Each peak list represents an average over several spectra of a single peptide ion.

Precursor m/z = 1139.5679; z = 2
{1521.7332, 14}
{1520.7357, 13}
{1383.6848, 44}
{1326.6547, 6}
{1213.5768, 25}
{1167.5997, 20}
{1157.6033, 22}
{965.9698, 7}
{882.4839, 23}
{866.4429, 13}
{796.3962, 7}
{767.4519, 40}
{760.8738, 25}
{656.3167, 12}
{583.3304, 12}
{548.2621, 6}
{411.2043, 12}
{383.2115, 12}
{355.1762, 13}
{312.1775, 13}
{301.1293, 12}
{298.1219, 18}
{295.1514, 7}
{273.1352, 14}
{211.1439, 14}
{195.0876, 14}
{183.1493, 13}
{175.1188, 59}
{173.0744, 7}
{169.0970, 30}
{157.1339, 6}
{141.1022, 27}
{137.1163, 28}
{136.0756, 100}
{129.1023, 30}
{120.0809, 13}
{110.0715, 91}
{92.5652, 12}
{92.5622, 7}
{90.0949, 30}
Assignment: ALYPCPLHGISEDDAIASIHR [99%]
Modifications: none | Share of listed intensity explained: 65% | Cleavages seen: 10 of 20 | Source protein: 4-aminobutyrate aminotransferase GabT (gabT, P22256) | Protein positions: 169-189 | Species: Escherichia coli
Peak assignments: 175.1188 y1, 312.1775 y2, 583.3304 y5, 767.4519 y7, 882.4839 y8, 1213.5768 y11, 1326.6547 y12, 1383.6848 y13, 1520.7357 y14, 760.8738 y14(2+), 965.9698 y18(2+), 295.1514 y2-17, 157.1339 a2, 183.1493 internal PL-28, 195.0876 internal HG, 211.1439 internal PL, 298.1219 internal PCP, 411.2043 internal PCPL, 548.2621 internal PCPLH, 110.0715 imm H, 136.0756 imm Y, 1521.7332 y14 13C

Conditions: The sample was obtained from Escherichia coli. The fragments were produced by HCD.